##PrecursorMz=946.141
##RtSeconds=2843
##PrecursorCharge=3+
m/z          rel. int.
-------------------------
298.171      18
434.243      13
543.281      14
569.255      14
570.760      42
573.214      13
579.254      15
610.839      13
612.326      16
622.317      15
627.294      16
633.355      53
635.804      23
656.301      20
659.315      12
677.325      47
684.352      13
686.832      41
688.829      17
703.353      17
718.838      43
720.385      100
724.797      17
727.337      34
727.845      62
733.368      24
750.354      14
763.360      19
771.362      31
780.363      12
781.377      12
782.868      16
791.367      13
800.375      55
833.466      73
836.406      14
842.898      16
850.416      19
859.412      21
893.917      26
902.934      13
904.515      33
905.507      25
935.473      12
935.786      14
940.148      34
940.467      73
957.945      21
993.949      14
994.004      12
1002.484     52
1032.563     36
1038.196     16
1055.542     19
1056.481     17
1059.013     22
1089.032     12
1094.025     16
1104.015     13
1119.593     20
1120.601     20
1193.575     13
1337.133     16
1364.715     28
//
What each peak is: 633.355 [y6]; 720.385 [y7]; 833.466 [y8]; 904.515 [y9]; 1032.563 [y10]; 1119.593 [y11]; 610.839 [y12++]; 1364.715 [y14]; 733.368 [y15++]; 1055.542 [y21++]; 656.301 [b7]; 727.337 [b8]; 1056.481 [b11]; 635.804 [b13++]; 780.363 [b16++]; 859.412 [b18++]; 902.934 [b19++]; 1002.484 [b21++]; 1059.013 [b22++]; 703.353 [y7-NH3]; 677.325 [b14-H2O++]; 727.845 [b15-H2O++]; 771.362 [b16-H2O++]; 850.416 [b18-H2O++]; 893.917 [b19-H2O++]; 957.945 [b20-H2O++]; 993.949 [b21-NH3++]; 1094.025 [b23-NH3++]; 1193.575 [b25-H2O++]; 1337.133 [b28-NH3++]; 940.148 [precursor-H2O+++]; 940.467 [precursor-NH3+++]; 1120.601 [y11 M+1]
Match: ATGSTHTAPTMTLTTSGTSQALSSLNTAK
ID confidence: 99%
Chemical formula: C116H198N34O46S
Calculated monoisotopic mass: 2835.3920 Da
Backbone bonds with an ion: 14 of 28
Neutral mass: 2835.401 Da
Residues the ladder does not order: A1-T7, P9-M11, T12-L13, S24-K29

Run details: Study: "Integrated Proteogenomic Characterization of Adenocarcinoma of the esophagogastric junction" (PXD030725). The specimen is from Homo sapiens. Conditions of this sample: material: esophagogastric junction tissue. For digestion, trypsin was used. Tandem mass spectra were obtained on autoflex.